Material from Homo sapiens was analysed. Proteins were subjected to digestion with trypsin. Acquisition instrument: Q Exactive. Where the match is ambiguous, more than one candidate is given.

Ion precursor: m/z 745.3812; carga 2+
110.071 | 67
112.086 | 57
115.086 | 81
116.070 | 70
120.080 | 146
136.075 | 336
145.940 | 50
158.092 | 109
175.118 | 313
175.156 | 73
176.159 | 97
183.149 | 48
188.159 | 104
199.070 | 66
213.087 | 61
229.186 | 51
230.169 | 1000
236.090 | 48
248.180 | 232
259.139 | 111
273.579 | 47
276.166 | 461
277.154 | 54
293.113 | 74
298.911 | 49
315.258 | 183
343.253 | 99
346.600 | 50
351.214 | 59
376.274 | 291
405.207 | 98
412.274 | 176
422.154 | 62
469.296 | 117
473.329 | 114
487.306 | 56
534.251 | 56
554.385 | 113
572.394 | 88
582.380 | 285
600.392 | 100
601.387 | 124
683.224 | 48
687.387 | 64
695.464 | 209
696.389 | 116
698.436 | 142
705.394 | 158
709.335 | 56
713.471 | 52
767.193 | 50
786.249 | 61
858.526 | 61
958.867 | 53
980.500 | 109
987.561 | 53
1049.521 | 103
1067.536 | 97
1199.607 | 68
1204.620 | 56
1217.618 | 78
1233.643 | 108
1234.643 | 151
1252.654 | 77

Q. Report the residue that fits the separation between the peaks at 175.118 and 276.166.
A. That is a gap of 101.048, so it matches threonine (T) (residue mass 101.048).

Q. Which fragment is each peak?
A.
- 230.17: whole tag
- 276.17: y(2)
- 136.08: imm(Y)
- 175.12: y(1)
- 582.38: b(4)-H3PO4
- 695.46: b(5)-H3PO4
- 315.26: a(1)
- 412.27: b(2)-H3PO4
- 469.30: b(3)-H3PO4
- 696.39: parent-H3PO4^2
- 259.14: y(2)-NH3
- 980.50: y(8)
- 158.09: y(1)-NH3
- 1049.52: y(9)-H3PO4
- 343.25: b(1)
- 405.21: y(3)
- 1067.54: b(7)-H2O
- 422.15: int YEE
- 858.53: b(6)-H3PO4
- 112.09: imm(R-NH3)
- 534.25: y(4)
- 987.56: b(7)-H3PO4

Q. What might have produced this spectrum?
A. (tmt)-IS(ph)GLIYEETR
Assignment confidence: 0.99

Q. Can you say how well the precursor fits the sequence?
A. Since the calculated m/z is 745.3787, the error works out to +3.4 ppm.